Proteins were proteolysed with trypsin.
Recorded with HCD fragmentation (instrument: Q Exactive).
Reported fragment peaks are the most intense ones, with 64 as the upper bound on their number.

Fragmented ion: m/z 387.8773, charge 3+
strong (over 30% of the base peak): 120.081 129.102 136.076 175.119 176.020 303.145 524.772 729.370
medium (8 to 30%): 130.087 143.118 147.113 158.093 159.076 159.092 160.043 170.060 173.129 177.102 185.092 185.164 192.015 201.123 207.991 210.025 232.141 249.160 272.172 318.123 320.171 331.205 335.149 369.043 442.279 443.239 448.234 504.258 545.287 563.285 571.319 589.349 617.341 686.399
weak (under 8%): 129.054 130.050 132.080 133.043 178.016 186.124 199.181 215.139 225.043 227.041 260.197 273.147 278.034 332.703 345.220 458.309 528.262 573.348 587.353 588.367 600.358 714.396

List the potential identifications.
{"IYRPSPLC[+57.0215]R": "99%"}

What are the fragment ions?
175.119 (y1 +R); 335.149 (y2 +C[+57.0215]); 448.234 (y3 +L); 545.287 (y4 +P); 273.147 (y4^2); 729.370 (y6 +PS); 443.239 (y7^2 +R); 524.772 (y8^2 +Y); 617.341 (b5); 714.396 (b6 +P); 158.093 (y1-NH3); 318.123 (y2-NH3); 528.262 (y4-NH3); 249.160 (a2); 589.349 (a5); 686.399 (a6); 504.258 (int(YRPS)); 133.043 (imm C(cam)); 136.076 (imm Y)

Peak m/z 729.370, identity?
The identity of the m/z 729.370 peak is y6: the last 6 residues (PSPLCR), charge 1+.